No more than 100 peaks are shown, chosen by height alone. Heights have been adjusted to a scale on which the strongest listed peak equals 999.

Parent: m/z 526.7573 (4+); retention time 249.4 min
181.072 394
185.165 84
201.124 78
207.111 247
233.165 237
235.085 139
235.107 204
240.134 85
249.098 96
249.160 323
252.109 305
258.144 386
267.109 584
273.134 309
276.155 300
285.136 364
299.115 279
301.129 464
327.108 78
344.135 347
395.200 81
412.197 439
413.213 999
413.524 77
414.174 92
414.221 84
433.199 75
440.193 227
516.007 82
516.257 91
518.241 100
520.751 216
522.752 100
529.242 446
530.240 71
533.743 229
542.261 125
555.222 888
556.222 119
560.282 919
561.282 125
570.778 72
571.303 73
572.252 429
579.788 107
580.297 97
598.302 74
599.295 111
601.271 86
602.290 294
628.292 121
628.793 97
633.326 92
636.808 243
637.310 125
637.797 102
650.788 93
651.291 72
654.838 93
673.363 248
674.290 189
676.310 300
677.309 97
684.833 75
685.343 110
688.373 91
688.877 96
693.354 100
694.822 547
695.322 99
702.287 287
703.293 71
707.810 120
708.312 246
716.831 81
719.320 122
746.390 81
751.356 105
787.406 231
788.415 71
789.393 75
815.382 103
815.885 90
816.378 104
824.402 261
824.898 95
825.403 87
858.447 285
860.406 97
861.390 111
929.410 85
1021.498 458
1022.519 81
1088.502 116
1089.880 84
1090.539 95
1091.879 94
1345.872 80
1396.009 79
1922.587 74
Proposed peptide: (+43.01)-HYLDFINHYANLFHEK [99%]
Calculated monoisotopic mass: 2102.9963 Da | Share of listed intensity explained: 42% | Cleavages seen: 14 of 15 | Protein: Cytoplasmic dynein 1 heavy chain 1 (DYNC1H1, Q14204) | Residues: 3175-3190 | Measured neutral mass: 2103.000 Da | Order not shown by the fragments: E15-K16
Peak annotations: b1 = 181.072 | y3²⁺ = 207.111 | y2-H2O = 258.144 | y2 = 276.155 | b2 = 344.135 | y3-H2O = 395.200 | y3 = 413.213 | internal FHE = 414.174 | b8-NH3²⁺ = 533.743 | b8²⁺ = 542.261 | y4 = 560.282 | y4 isotope = 561.282 | y9-H2O²⁺ = 570.778 | b4 = 572.252 | y9²⁺ = 579.788 | y10-NH3²⁺ = 628.292 | y10-NH3²⁺ isotope = 628.793 | y10²⁺ = 636.808 | y10²⁺ isotope = 637.310 | b10-NH3²⁺ = 650.788 | b10-NH3²⁺ isotope = 651.291 | y5 = 673.363 | y11-NH3²⁺ = 684.833 | y11²⁺ = 693.354 | b11-NH3²⁺ = 707.810 | b5 = 719.320 | y6 = 787.406 | y6 isotope = 788.415 | y13-H2O²⁺ = 815.382 | y13-H2O²⁺ isotope = 815.885 | y13²⁺ = 824.402 | y13²⁺ isotope = 824.898 | y13²⁺ 2nd isotope = 825.403 | y7 = 858.447 | b7-NH3 = 929.410 | y8 = 1021.498

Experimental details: This one is from Homo sapiens. Sample details: material: cell lysate tryptic digest; method: 1D RP UHPLC-MS/MS, 360 min gradient. Protease used: trypsin. The data were collected using HCD fragmentation.